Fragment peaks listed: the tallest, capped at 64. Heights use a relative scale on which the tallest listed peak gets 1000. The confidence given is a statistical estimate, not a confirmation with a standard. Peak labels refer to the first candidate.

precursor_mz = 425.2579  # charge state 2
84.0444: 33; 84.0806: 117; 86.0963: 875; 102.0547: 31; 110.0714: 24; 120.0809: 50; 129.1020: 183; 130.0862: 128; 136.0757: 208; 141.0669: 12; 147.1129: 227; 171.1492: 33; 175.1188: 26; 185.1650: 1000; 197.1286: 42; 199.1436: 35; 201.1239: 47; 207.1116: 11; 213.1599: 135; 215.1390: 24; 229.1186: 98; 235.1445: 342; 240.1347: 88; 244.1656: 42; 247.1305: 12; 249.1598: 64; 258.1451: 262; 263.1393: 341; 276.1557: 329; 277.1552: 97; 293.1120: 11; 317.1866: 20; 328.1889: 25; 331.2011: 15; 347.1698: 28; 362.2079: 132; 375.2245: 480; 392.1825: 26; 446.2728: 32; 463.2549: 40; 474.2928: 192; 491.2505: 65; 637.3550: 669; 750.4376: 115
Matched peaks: 147.1129 y1 | 276.1557 y2 | 375.2245 y3 | 474.2928 y4 | 637.3550 y5 | 750.4376 y6 | 213.1599 b2 | 129.1020 y1-H2O | 130.0862 y1-NH3 | 258.1451 y2-H2O | 185.1650 a2 | 171.1492 int. VV-CO | 199.1436 int. VV | 201.1239 int. VE-CO | 229.1186 int. VE | 235.1445 int. YV-CO | 249.1598 int. IY-CO | 263.1393 int. YV | 277.1552 int. IY | 328.1889 int. VVE | 362.2079 int. YVV | 491.2505 int. YVVE | 84.0444 imm(E-H2O) | 84.0806 imm(K-NH3) | 86.0963 imm(L/I) | 102.0547 imm(E) | 136.0757 imm(Y)
Putative peptide: VIYVVEK
Est. probability: 99%
Other candidates: n/a
Elemental formula: C41H68N8O11 | Calculated monoisotopic mass: 848.5008 Da | Intensity explained: 93% | Protein's organism: Pisum sativum | Observed mass: 848.501 Da

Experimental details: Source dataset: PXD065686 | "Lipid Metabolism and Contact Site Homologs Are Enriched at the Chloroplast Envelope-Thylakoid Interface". The origin of the sample is Lathyrus oleraceus. Sample conditions: material: chloroplast membrane fraction; extract: sucrose gradient membrane fraction, in-gel tryptic digest. The proteins were cleaved with trypsin. Spectrometer: Orbitrap Eclipse.